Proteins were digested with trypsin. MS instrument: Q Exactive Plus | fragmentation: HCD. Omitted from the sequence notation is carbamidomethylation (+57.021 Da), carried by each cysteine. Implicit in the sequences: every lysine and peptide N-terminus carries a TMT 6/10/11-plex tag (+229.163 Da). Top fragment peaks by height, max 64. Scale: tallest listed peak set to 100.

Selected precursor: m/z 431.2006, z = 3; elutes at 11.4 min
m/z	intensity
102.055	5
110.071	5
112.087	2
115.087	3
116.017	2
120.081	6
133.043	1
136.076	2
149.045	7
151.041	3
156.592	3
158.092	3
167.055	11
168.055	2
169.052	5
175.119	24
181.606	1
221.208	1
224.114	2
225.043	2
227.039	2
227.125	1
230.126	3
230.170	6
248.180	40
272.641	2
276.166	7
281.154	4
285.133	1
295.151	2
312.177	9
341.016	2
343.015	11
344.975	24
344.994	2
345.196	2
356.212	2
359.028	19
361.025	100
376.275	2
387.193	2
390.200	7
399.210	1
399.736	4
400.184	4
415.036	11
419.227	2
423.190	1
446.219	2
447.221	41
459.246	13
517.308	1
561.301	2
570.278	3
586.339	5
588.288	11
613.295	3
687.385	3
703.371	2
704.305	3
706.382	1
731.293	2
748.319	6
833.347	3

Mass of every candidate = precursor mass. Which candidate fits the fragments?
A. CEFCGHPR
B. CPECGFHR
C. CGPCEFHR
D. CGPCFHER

It is C, CGPCEFHR.

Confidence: almost certain
Fragment annotation:
m/z 102.055: immonium E
m/z 110.071: immonium H
m/z 112.087: immonium R-NH3
m/z 120.081: immonium F
m/z 133.043: immonium C(cam)
m/z 156.592: y2^2+
m/z 158.092: y1-NH3
m/z 175.119: y1
m/z 230.126: y3^2+
m/z 230.170: cleaved tag
m/z 295.151: y2-NH3
m/z 312.177: y2
m/z 390.200: b1
m/z 419.227: a2
m/z 423.190: y6^2+
m/z 447.221: b2
m/z 459.246: y3
m/z 570.278: y4-H2O
m/z 588.288: y4
m/z 704.305: b4
m/z 731.293: y5-NH3
m/z 748.319: y5
m/z 833.347: b5